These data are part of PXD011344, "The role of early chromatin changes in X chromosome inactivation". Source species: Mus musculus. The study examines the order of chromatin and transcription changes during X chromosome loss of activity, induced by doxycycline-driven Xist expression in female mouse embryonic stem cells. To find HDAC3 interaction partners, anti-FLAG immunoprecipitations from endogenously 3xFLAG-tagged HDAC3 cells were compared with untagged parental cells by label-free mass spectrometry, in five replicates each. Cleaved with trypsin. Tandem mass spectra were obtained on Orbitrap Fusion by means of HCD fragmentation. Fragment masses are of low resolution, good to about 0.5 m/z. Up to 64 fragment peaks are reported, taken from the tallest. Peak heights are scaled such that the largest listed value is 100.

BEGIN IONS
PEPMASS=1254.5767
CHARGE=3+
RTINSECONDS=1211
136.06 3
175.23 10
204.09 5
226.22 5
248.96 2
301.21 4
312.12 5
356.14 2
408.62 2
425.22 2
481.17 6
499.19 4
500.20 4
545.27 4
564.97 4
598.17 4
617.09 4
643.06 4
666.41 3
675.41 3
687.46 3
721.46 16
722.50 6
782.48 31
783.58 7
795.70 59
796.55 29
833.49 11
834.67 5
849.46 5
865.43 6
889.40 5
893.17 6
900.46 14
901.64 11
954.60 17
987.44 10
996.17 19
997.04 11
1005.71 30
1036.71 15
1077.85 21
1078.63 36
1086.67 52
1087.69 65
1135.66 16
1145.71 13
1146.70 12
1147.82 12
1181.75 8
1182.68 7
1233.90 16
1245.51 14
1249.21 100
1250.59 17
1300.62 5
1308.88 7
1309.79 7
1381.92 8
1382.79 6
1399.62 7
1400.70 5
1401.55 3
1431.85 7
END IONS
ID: SSEPVREDSSGMHHENQ(+0.98)TYPPYSPQAQPQAIHR
Confidence in the match: less likely, 35%
Also possible: SSEPVREDSSGMHHENQTYPPYSPQAQPQAIHR as its M+1 isotope - less likely, 25%; SSEPVREDSSGMHHEN(+0.98)QTYPPYSPQAQPQAIHR - less likely, 20%; SSEPVREDSSGMHHENQTYPPYSPQ(+0.98)AQPQAIHR - less likely, 10%
Protein match: Tight junction protein 1 (Tjp1, P39447)
Residues: 877-909
Annotated peaks for the leading candidate:
795.70: y14^2
1086.67: b19^2
782.48: y20-H2O^3
1005.71: b18^2
1077.85: b19-H2O^2
1250.59: y21^2
1135.66: b20^2
721.46: y6
900.46: b8
1245.51: b12-NH3
1145.71: y10
1147.82: y30-H2O^3
1146.70: y10+i
833.49: b15^2
987.44: b9
175.23: y1 or b2
1431.85: y25^2
1399.62: b13
722.50: y6+i
849.46: y7
312.12: y2
1400.70: b13+i
617.09: y11^2
136.06: imm. Y
248.96: y4^2